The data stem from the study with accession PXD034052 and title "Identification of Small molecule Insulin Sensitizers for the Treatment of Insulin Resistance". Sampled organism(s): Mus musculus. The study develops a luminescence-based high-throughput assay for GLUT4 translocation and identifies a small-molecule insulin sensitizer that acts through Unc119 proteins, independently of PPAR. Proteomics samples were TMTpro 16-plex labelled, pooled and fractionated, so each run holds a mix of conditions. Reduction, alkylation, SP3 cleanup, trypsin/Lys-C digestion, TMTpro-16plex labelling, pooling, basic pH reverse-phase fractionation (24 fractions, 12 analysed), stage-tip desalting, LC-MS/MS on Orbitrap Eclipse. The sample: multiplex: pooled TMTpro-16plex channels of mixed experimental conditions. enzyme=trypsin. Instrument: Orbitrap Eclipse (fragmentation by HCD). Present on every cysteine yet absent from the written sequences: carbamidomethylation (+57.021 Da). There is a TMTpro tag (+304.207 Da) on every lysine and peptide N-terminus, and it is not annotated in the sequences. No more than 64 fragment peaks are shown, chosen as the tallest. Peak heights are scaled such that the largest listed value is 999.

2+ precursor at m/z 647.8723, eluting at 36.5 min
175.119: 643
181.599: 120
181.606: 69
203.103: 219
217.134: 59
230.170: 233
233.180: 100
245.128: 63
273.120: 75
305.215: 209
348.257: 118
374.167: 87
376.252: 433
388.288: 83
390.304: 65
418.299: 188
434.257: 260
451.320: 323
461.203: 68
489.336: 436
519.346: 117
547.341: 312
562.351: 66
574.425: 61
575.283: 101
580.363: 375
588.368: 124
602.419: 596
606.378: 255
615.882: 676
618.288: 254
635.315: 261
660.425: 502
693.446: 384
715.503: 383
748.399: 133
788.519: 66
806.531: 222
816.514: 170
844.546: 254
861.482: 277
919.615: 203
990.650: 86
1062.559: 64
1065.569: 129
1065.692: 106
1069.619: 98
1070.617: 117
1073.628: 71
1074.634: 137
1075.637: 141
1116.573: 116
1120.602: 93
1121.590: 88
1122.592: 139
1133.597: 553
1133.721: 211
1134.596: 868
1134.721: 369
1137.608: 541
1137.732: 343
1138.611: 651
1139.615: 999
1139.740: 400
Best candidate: EILPFTDR
Certainty: 0.95
Other possibilities: none
Elemental formula: C53[13C]7H96N12[15N]2O17; Calculated mass: 1293.7253 Da; Mass error: +3.6 ppm; Explained intensity: 20%; Bonds covered: 4 of 7; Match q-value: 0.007; Protein match: General transcription factor 3C polypeptide 4 (Gtf3c4, Q8BMQ2); Protein positions: 747-754; Protein's organism: Mus musculus; Measured neutral mass: 1293.730 Da; Residues whose order the peaks leave open: P4-D7
Fragment matches: 175.119 (y1) | 273.120 (y2-NH3) | 305.215 (intact tag) | 374.167 (y3-NH3) | 434.257 (b1) | 519.346 (a2) | 547.341 (b2) | 618.288 (y5-NH3) | 635.315 (y5) | 660.425 (b3) | 748.399 (y6) | 861.482 (y7)